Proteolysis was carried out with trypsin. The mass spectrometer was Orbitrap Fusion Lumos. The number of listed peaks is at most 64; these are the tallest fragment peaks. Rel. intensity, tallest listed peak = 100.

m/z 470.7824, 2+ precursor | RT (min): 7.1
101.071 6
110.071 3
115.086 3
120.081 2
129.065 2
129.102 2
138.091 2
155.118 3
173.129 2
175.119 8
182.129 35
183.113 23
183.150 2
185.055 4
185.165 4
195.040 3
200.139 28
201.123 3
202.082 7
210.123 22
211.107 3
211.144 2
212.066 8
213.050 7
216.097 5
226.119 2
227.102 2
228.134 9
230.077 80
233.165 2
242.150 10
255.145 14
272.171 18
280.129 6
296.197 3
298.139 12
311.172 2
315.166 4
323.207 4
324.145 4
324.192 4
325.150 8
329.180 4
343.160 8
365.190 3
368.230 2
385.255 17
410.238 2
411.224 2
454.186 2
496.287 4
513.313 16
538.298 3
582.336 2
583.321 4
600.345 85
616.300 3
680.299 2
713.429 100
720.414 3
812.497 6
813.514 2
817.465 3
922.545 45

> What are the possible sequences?
  QVISQLPR: 0.99

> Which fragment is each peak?
101.071 is a1 | 173.129 is internal IS-28 | 175.119 is y1 | 183.113 is internal IS-18 | 183.150 is internal LP-28 | 200.139 is a2 | 201.123 is internal IS | 210.123 is b2-18 | 211.107 is b2-17 | 211.144 is internal LP | 216.097 is internal SQ | 228.134 is b2 | 242.150 is internal QL | 255.145 is y2-17 | 272.171 is y2 | 311.172 is internal ISQ-18 | 323.207 is b3-18 | 324.192 is b3-17 | 329.180 is internal ISQ | 368.230 is y3-17 | 385.255 is y3 | 410.238 is b4-18 | 411.224 is b4-17 | 496.287 is y4-17 | 513.313 is y4 | 538.298 is b5-18 | 582.336 is y5-18 | 583.321 is y5-17 | 600.345 is y5 | 713.429 is y6 | 812.497 is y7

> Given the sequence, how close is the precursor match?
Theory gives m/z 470.7824; the error is then +0.1 ppm.

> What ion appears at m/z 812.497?
It is y7 at m/z 812.497: the last 7 residues (VISQLPR), charge 1+.

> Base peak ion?
You are looking at y6 at m/z 713.429, which corresponds to the last 6 residues (ISQLPR), charge 1+.

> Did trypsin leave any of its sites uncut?
No, none.